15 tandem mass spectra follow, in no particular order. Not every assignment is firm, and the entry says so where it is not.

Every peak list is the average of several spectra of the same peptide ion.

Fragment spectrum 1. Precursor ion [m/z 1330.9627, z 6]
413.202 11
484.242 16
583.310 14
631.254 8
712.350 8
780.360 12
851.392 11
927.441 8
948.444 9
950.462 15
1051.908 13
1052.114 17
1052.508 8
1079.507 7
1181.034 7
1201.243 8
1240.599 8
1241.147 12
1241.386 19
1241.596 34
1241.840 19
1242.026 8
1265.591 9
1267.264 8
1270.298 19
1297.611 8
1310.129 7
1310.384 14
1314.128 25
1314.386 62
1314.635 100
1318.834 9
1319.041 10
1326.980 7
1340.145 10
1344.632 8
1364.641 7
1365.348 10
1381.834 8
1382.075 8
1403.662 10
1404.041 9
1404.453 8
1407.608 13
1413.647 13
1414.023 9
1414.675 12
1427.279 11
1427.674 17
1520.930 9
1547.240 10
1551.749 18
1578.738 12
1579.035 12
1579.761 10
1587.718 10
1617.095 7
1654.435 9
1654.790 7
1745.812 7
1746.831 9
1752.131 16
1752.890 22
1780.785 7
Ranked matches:
* GFYPSDIAVEWESNGQPENNYKTTPPVLDSDGSFFLYSKLTVDKSRWQQGNVFSC(cam)SVMHEALHNHYTQK | 60%
Fragment ions:
780.360: b7
851.392: b8
927.441: y7
950.462: b9
1079.507: b10
1240.599: y10
1265.591: b11
1326.980: y33+++
1364.641: b24++
1745.812: b32-H2O++
1780.785: b16

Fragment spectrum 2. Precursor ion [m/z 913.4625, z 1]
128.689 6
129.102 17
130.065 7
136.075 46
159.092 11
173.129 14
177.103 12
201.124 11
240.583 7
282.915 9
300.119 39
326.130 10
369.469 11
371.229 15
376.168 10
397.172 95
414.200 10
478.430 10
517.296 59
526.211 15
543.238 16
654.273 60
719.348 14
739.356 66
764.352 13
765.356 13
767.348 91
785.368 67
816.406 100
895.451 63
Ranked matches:
* PPSDEQLK | 99%
Molecular formula: C39H64N10O15
Residues the ladder does not order: S3-D4
Fragment ions:
129.102: y1-H2O
300.119: int PSD
397.172: b4
517.296: y4
526.211: b5
654.273: b6
719.348: y6
739.356: a7
767.348: b7
816.406: y7
895.451: parent-H2O

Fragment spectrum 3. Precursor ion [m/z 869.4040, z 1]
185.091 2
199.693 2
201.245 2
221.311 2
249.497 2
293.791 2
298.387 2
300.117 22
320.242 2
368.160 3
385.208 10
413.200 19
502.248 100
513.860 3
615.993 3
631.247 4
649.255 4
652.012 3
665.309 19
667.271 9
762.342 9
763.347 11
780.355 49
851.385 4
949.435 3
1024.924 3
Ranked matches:
* GFYPSDIA | 99%
Molecular formula: C41H56N8O13
Residues the ladder does not order: G1-F2, P4-D6
Fragment ions:
185.091: int PS
300.117: int PSD
368.160: b3
413.200: int PSDI
502.248: y5
649.255: b6-H2O
665.309: y6
667.271: b6
762.342: b7-H2O
780.355: b7
851.385: parent-H2O

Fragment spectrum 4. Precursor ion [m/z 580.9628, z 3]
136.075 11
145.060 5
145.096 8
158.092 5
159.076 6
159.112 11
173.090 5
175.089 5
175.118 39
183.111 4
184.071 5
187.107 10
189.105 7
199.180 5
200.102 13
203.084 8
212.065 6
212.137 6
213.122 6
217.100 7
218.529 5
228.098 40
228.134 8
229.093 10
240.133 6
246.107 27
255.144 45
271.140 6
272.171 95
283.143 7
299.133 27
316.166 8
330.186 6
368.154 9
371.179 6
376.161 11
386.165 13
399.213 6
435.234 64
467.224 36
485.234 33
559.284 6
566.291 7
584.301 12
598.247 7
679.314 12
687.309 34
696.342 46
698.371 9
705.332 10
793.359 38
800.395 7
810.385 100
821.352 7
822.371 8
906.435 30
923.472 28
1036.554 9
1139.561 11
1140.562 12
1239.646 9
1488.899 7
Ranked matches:
* SGTASVVCLLNNFYPR | 99%
Molecular formula: C77H121N21O23S
Residues the ladder does not order: S1-G2, A4-V7, N12-F13
Fragment ions:
136.075: immonium Y
145.060: b2
145.096: int TA-CO
158.092: y1-NH3
159.076: int GT
159.112: int SV-CO
173.090: int TA
175.089: int VC-CO
175.118: y1
187.107: int SV
189.105: int CL-CO
203.084: int VC
217.100: int CL
228.098: b3-H2O
228.134: int LN
229.093: int NN
246.107: b3
255.144: y2-NH3
272.171: y2
283.143: y4-NH3++
299.133: b4-H2O
316.166: int VCL
330.186: int CLL
376.161: int NNF
386.165: b5-H2O
435.234: y3
485.234: b6-H2O
584.301: b7-H2O
679.314: y5-NH3
687.309: b8-H2O
696.342: y5
793.359: y6-NH3
800.395: b9-H2O
810.385: y6
906.435: y7-NH3
923.472: y7
1036.554: y8
1139.561: y9
1140.562: y9 M+1

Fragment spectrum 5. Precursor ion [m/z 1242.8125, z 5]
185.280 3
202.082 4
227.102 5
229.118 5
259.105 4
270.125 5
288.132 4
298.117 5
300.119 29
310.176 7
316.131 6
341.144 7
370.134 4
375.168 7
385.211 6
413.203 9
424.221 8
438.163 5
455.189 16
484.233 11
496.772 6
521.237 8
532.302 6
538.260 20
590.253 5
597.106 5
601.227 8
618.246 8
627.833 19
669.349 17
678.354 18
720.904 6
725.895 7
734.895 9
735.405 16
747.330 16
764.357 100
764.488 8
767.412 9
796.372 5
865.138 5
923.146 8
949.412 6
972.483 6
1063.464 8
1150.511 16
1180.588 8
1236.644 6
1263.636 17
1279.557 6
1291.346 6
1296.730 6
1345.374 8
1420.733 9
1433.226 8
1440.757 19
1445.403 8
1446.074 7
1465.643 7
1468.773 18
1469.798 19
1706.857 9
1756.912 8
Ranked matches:
* AKGQPREPQVYTLPPSREEMTKNQVSLTC(cam)LVKGFYPSDIAVEWESNGQPENNYK | 90%
Molecular formula: C273H422N74O88S2
Residues the ladder does not order: A1-Q4, P5-E7, P8-Q9, V10-Y11, P14-V25, S26-Y35, P36-E42, G47-Q48, P49-E50, Y53-K54
Fragment ions:
202.082: int SN
227.102: int EP
229.118: int DI
259.105: int SNG
288.132: int EW-CO
298.117: int EW-H2O
300.119: int PSD
310.176: y2
316.131: int EW
341.144: int PEN
375.168: int LTC(cam)
385.211: b4
413.203: int PSDI
424.221: y3
455.189: int PENN
484.233: int PSDIA
496.772: b9++
521.237: y4-NH3
538.260: y4
618.246: int PENNY
627.833: b11++
669.349: b12-H2O++
678.354: b12++
725.895: b13-H2O++
734.895: b13++
747.330: y6-NH3
764.357: y6
767.412: b7
949.412: y8
1063.464: y9
1150.511: y10
1236.644: b11-H2O
1279.557: y11
1345.374: b35+++
1433.226: b25++
1465.643: y12
1468.773: b13
1469.798: b13 M+1

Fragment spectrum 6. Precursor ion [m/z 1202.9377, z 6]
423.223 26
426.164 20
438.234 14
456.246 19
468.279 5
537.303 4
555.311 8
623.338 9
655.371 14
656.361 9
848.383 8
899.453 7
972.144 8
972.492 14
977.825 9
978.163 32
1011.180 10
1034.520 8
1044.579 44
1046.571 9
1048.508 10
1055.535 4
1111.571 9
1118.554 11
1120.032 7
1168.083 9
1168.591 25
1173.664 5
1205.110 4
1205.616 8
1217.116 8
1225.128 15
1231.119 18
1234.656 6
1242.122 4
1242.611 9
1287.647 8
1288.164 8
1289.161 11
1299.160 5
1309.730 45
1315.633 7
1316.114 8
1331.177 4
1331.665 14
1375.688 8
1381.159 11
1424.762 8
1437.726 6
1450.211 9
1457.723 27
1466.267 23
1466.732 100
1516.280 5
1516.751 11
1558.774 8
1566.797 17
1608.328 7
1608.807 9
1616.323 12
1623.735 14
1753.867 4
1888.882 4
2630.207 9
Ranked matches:
* DYFPEPVTVSWNSGALTSGVHTFPAVLQSSGLYSLSSVVTVPSSSLGTQTYIC(cam)NVN(deam)HKPSNTKVDKR | 55%
Fragment ions:
423.223: int PEPV
426.164: b3
623.338: int PEPVTV
655.371: y11++
848.383: b7
899.453: y15++
978.163: y26+++
1011.180: y27+++
1044.579: y9
1048.508: b9
1231.119: y21++
1287.647: y22++
1288.164: y22++ M+1
1309.730: y11
1375.688: y38+++
1424.762: y12
1457.723: y26-H2O++
1466.732: y26++
1516.280: y27++
1566.797: y28++
1616.323: y29++

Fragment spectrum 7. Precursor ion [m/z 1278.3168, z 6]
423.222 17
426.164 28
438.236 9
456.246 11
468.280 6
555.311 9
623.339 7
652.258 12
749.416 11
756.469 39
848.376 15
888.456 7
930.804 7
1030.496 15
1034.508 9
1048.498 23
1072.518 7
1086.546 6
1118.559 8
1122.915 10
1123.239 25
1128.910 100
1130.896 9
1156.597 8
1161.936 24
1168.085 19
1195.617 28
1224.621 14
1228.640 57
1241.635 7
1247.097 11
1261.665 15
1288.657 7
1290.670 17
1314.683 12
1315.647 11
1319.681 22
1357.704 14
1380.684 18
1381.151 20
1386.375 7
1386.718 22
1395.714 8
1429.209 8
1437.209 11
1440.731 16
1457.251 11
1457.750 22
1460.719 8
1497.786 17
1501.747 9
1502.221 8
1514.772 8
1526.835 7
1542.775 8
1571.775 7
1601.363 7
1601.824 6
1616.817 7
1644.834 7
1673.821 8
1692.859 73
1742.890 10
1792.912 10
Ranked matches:
* DYFPEPVTVSWNSGALTSGVHTFPAVLQSSGLYSLSSVVTVPSSSLGTQTYIC(cam)NVNHKPSNTKVDKRVEPK | 90%
Molecular formula: C341H532N90O109S
Residues the ladder does not order: D1-F3, P4-E5, P6-V7, T8-V9, S10-F23, P24-V26, Q28-L32, S34-L35, P42-L46, G47-K58, P59-D65, K66-K71
Fragment ions:
423.222: int PEPV
426.164: b3
623.339: int PEPVTV
652.258: b5
749.416: y13++
756.469: y6
848.376: b7
1030.496: b9-H2O
1048.498: b9
1128.910: y30+++
1161.936: y31+++
1195.617: y32+++
1228.640: y33+++
1247.097: b23++
1261.665: y34+++
1290.670: y35+++
1319.681: y36+++
1380.684: b26++
1386.375: y38+++
1386.718: y38+++ M+1
1437.209: b27++
1440.731: y39+++
1457.251: y25++
1457.750: y25++ M+1
1692.859: y30++
1792.912: y32++

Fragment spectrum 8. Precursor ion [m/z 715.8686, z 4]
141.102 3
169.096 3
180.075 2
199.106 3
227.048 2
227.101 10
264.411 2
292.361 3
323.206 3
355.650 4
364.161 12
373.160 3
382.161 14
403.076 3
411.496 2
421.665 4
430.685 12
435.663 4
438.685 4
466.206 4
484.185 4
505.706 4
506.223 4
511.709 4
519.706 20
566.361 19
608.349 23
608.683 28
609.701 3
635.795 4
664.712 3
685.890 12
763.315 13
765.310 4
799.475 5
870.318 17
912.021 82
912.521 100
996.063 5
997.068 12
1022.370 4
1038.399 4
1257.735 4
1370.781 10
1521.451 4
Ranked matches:
* TH(ox)TC(cam)PPC(cam)PAPELLGGPSVFLFPPKPK | 30%
* THTC(cam)PP(ox)C(cam)PAPELLGGPSVFLFPPKPK | 15%
* THTC(cam)P(ox)PC(cam)PAPELLGGPSVFLFPPKPK | 15%
Fragment ions, taking the likeliest candidate:
141.102: int PA-CO
169.096: int PA
199.106: int PE-CO
227.101: int PE
323.206: int PPK
355.650: b6++
435.663: b7++
484.185: b8++
519.706: b9++
566.361: y5
608.349: y17+++
608.683: y17+++ M+1
685.890: y13++
870.318: b7
912.021: y17++
912.521: y17++ M+1
996.063: y19++
1038.399: b9
1370.781: y13

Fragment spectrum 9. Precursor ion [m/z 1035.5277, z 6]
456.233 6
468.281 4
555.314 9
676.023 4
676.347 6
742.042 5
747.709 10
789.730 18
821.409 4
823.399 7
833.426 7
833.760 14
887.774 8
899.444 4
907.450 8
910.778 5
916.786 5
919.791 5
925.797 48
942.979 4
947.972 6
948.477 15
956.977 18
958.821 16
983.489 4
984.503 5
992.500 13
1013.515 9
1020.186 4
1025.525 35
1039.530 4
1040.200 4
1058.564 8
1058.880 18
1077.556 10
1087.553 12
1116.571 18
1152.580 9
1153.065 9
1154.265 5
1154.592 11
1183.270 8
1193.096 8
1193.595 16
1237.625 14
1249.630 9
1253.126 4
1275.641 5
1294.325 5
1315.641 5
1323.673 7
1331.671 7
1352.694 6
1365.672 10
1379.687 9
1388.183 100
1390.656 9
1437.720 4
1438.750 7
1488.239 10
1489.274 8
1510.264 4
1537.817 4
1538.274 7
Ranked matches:
* TVSWNSGALTSGVHTFPAVLQSSGLYSLSSVVTVPSSSLGTQTYIC(cam)NVNHKPSNTKVDK | 90%
Molecular formula: C272H432N74O90S
Residues the ladder does not order: T1-F16, P17-A18, P35-L39, G40-K59
Fragment ions:
456.233: b4-H2O
823.399: b16++
899.444: b9-NH3
907.450: b18++
925.797: y25+++
947.972: b19-H2O++
948.477: b19-NH3++
956.977: b19++
958.821: y26+++
992.500: y27+++
1013.515: b20++
1025.525: y28+++
1058.564: y29+++
1077.556: b21++
1087.553: y30+++
1116.571: y31+++
1152.580: y20++
1153.065: y20++ M+1
1154.265: y32+++
1154.592: y32+++ M+1
1183.270: y33+++
1193.096: b24++
1193.595: b24++ M+1
1237.625: y34+++
1249.630: b25++
1294.325: y36+++
1365.672: b27-H2O++
1379.687: b14-H2O
1388.183: y25++
1437.720: y26++
1488.239: y27++

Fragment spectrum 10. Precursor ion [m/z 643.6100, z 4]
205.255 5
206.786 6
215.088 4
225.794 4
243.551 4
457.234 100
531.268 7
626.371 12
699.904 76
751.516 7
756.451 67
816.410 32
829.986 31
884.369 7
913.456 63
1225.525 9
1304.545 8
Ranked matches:
* VEIKRTVAAPSVFIFPPSDEQLK | 60%
Fragment ions:
457.234: y8++
626.371: b12++
699.904: b13++
756.451: b14++
816.410: y7
829.986: b15++
913.456: y8

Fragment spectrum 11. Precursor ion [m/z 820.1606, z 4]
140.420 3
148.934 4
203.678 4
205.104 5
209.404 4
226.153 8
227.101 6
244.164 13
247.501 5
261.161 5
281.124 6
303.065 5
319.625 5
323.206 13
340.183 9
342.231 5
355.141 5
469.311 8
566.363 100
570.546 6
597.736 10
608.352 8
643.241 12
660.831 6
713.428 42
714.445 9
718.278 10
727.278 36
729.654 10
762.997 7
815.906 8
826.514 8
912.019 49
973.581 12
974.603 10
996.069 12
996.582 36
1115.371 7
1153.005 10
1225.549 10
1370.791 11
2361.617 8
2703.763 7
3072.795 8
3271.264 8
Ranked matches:
* SC(cam)DKTHTCPPC(cam)PAPELLGGPSVFLFPPKPK | 90%
Molecular formula: C148H229N37O41S3
Residues the ladder does not order: S1-C11, P12-A13, P14-L17, G18-V22, P27-K28, P29-K30
Fragment ions:
226.153: y2-H2O
227.101: int PE
244.164: y2
261.161: int FL
323.206: int PPK
340.183: int PEL
355.141: int PPC(cam)
469.311: y4
566.363: y5
608.352: y17+++
713.428: y6
815.906: parent-NH3++++
826.514: y7
912.019: y17++
973.581: y8
996.069: y19++
1153.005: b22++
1370.791: y13

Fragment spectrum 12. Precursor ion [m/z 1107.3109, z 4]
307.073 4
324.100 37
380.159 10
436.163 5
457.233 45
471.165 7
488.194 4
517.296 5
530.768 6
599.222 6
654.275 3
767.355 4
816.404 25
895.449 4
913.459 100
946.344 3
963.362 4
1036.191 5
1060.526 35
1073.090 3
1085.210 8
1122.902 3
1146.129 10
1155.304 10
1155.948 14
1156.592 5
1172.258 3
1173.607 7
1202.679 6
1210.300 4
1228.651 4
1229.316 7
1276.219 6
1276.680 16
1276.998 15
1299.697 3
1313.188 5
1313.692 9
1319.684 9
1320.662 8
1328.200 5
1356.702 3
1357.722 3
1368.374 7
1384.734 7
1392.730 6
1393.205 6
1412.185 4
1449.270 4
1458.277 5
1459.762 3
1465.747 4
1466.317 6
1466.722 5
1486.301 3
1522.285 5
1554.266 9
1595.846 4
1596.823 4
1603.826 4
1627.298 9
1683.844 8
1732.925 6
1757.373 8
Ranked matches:
* YC(cam)FQGSGYPFTFGGGTKVEIKRTVAAPSVFIFPPSDEQLK | 90%
Molecular formula: C206H305N49O58S
Residues the ladder does not order: Y1-C2, G5-S6, G7-Y8, P9-F12, G13-A26, P27-V29, P34-D36, E37-K40
Fragment ions:
324.100: b2
436.163: int C(cam)FQ
457.233: y8++
471.165: b3
517.296: y4
530.768: y9++
599.222: b4
654.275: int PPSDEQ
816.404: y7
895.449: y8-H2O
913.459: y8
946.344: b8-NH3
963.362: b8
1036.191: b29+++
1060.526: y9
1085.210: b30+++
1122.902: b31+++
1155.304: y32+++
1156.592: y10-NH3
1173.607: y10
1228.651: y34+++
1276.680: y36+++
1276.998: y36+++ M+1
1320.662: y11
1368.374: y38+++
1412.185: b26++
1449.270: y27-NH3++
1486.301: y28++
1603.826: y14
1627.298: b30++
1683.844: b31++
1757.373: b32++

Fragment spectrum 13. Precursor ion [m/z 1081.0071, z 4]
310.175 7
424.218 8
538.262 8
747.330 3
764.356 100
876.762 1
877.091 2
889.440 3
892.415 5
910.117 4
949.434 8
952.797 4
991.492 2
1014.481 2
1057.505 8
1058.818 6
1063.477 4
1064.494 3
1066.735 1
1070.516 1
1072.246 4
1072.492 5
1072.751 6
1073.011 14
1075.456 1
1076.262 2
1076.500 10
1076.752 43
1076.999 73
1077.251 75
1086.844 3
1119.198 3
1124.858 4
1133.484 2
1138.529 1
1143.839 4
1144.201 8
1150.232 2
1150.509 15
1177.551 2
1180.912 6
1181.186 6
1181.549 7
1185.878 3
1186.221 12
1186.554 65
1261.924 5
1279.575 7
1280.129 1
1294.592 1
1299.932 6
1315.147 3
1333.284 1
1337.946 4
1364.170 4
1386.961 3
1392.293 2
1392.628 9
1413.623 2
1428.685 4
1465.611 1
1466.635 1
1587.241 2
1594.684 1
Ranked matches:
* EEM(ox)TKNQVSLTC(cam)LVKGFYPSDIAVEWESNGQPENNYK | 90%
Molecular formula: C188H286N48O65S2
Residues the ladder does not order: E1-S9, L10-K15, G16-F17, P19-A23, W26-E27, P32-E33
Fragment ions:
310.175: y2
424.218: y3
538.262: y4
747.330: y6-NH3
764.356: y6
876.762: b23+++
877.091: b23+++ M+1
889.440: b15++
892.415: y7
949.434: y8
952.797: b25+++
991.492: b17++
1063.477: b9
1064.494: b18-NH3++
1073.011: b18++
1076.500: parent-H2O++++
1076.752: parent-NH3++++
1076.999: parent-NH3++++ M+1
1077.251: parent-NH3++++ M+2
1086.844: b28+++
1124.858: b29+++
1133.484: y10-NH3
1150.509: y10
1186.554: b31+++
1261.924: b33+++
1299.932: b34+++
1337.946: b35+++
1364.170: b24++
1392.293: b36+++
1392.628: b36+++ M+1
1428.685: b25++
1465.611: y12
1466.635: y12 M+1
1594.684: y13

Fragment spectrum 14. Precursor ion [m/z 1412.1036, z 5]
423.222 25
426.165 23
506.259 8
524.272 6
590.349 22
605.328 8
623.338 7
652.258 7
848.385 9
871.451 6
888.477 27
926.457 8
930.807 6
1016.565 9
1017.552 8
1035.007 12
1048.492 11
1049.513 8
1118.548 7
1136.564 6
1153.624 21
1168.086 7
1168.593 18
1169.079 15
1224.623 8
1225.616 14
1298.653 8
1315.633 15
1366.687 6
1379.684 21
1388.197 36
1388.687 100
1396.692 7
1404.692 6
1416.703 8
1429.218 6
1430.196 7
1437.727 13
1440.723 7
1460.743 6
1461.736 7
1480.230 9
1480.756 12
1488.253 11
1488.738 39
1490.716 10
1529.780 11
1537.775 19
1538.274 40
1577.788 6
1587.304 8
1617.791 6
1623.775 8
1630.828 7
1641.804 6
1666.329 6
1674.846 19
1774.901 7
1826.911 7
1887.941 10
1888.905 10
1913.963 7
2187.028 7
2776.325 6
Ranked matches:
* DYFPEPVTVSWNSGALTSGVHTFPAVLQSSGLYSLSSVVTVPSSSLGTQTYIC(cam)N(deam)VNHKPSNTKVDK | 25%
* DYFPEPVTVSWNSGALTSGVHTFPAVLQSSGLYSLSSVVTVPSSSLGTQTYIC(cam)NVN(deam)HKPSNTKVDK | 15%
* DYFPEPVTVSWNSGALTSGVHTFPAVLQSSGLYSLSSVVTVPSSSLGTQ(deam)TYIC(cam)NVNHKPSNTKVDK | 10%
Fragment ions, taking the likeliest candidate:
423.222: y11+++
426.165: b3
506.259: int QTYI
524.272: int PEPVT
590.349: y5
623.338: int PEPVTV
652.258: b5
848.385: b7
871.451: y8-NH3
888.477: y8
1016.565: y9
1017.552: y9 M+1
1048.492: b9
1049.513: b9 M+1
1153.624: y10
1379.684: y25-H2O++
1388.687: y25++
1429.218: y26-H2O++
1480.230: y27-NH3++
1480.756: y27-NH3++ M+1
1488.738: y27++
1529.780: y28-NH3++
1538.274: y28++
1623.775: y14-H2O
1641.804: y14
1666.329: y31-NH3++
1674.846: y31++
1774.901: y33++
2776.325: y25

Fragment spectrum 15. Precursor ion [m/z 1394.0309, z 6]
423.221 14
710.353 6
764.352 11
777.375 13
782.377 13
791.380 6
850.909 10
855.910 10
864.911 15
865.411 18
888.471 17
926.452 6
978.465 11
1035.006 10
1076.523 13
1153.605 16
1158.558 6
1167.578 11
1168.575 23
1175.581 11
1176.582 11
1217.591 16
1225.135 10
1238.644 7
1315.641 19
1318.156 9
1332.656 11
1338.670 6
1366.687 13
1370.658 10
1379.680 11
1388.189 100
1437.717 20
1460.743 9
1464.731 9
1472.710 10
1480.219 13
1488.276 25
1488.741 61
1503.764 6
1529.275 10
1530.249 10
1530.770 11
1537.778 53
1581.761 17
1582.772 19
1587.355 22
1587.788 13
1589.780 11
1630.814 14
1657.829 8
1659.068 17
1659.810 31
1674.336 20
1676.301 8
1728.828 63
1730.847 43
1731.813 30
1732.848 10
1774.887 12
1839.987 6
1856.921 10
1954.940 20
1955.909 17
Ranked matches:
* STSGGTAALGC(cam)LVKDYFPEPVTVSWN(deam)SGALTSGVHTFPAVLQSSGLYSLSSVVTVPSSSLGTQTYIC(cam)NVNHKPSNTKVDK | 30%
* STSGGTAALGC(cam)LVKDYFPEPVTVSWNSGALTSGVHTFPAVLQ(deam)SSGLYSLSSVVTVPSSSLGTQTYIC(cam)NVNHKPSNTKVDK | 25%
Fragment ions, taking the likeliest candidate:
423.221: y11+++
782.377: b16-H2O++
791.380: b16++
855.910: b17-H2O++
864.911: b17++
865.411: b17++ M+1
888.471: y8
1076.523: b12
1153.605: y10
1167.578: b23-NH3++
1175.581: b13
1176.582: b13 M+1
1379.680: y25-NH3++
1388.189: y25++
1437.717: y26++
1464.731: b43+++
1488.276: y27++
1529.275: y28-NH3++
1537.778: y28++
1581.761: b16
1582.772: b16 M+1
1587.355: y29++
1630.814: y30++
1674.336: y31++
1728.828: b17
1730.847: y32++
1774.887: b35++
1954.940: b19

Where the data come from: Method used for fragmentation: HCD.